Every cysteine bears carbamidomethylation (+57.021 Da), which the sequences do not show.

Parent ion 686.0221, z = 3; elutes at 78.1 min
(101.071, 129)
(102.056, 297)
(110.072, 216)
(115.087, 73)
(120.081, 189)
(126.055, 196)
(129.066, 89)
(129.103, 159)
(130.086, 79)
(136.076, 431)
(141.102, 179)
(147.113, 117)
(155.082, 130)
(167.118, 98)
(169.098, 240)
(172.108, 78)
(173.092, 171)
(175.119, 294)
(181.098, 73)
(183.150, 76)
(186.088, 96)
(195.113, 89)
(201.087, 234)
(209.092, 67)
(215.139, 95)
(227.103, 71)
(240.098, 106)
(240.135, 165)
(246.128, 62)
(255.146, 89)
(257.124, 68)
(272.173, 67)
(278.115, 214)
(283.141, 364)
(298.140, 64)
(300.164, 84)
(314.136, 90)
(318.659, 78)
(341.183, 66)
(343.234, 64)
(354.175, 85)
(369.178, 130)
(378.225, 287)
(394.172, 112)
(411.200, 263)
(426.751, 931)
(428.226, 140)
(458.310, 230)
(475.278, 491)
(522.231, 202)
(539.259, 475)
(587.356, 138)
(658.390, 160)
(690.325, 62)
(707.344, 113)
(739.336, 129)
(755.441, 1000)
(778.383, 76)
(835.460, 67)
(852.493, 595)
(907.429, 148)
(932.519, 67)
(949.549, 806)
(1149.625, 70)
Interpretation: AEPGQQQPAAEPPPAEGLLR [firm]
Molecular formula: C89H142N26O30; Calculated monoisotopic mass: 2055.0385 Da; Precursor mass error: +2.9 ppm; Matched intensity: 70%; Bonds covered: 11 of 19; Source protein: Eukaryotic translation initiation factor 3 subunit B (EIF3B, P55884); Species: Homo sapiens; Neutral mass: 2055.044 Da; Residues whose order the peaks leave open: A1-E2, G4-Q7, P8-A9, A10-E11, G17-L19
Fragment assignments:
(101.071, 129) imm Q
(102.056, 297) imm E
(110.072, 216) unknown
(115.087, 73) unknown
(120.081, 189) unknown
(126.055, 196) unknown
(129.066, 89) unknown
(129.103, 159) unknown
(130.086, 79) unknown
(136.076, 431) unknown
(141.102, 179) int PA-CO
(147.113, 117) unknown
(155.082, 130) int PG
(167.118, 98) int PP-CO
(169.098, 240) int PA
(172.108, 78) unknown
(173.092, 171) a2
(175.119, 294) y1
(181.098, 73) unknown
(183.150, 76) unknown
(186.088, 96) int GQ
(195.113, 89) int PP
(201.087, 234) b2
(209.092, 67) int EP-H2O
(215.139, 95) unknown
(227.103, 71) int EP
(240.098, 106) unknown
(240.135, 165) int PAA
(246.128, 62) unknown
(255.146, 89) unknown
(257.124, 68) int QQ
(272.173, 67) unknown
(278.115, 214) unknown
(283.141, 364) int PGQ
(298.140, 64) b3
(300.164, 84) unknown
(314.136, 90) unknown
(318.659, 78) unknown
(341.183, 66) unknown
(343.234, 64) unknown
(354.175, 85) unknown
(369.178, 130) int PAAE
(378.225, 287) y7++
(394.172, 112) unknown
(411.200, 263) int PGQQ
(426.751, 931) y8++
(428.226, 140) unknown
(458.310, 230) y4
(475.278, 491) y9++
(522.231, 202) unknown
(539.259, 475) int PGQQQ
(587.356, 138) y5
(658.390, 160) y6
(690.325, 62) unknown
(707.344, 113) unknown
(739.336, 129) b7
(755.441, 1000) y7
(778.383, 76) unknown
(835.460, 67) unknown
(852.493, 595) y8
(907.429, 148) b9
(932.519, 67) y9-NH3
(949.549, 806) y9
(1149.625, 70) y11

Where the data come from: organism=Homo sapiens. For digestion, trypsin was used. Fragmentation was done with HCD.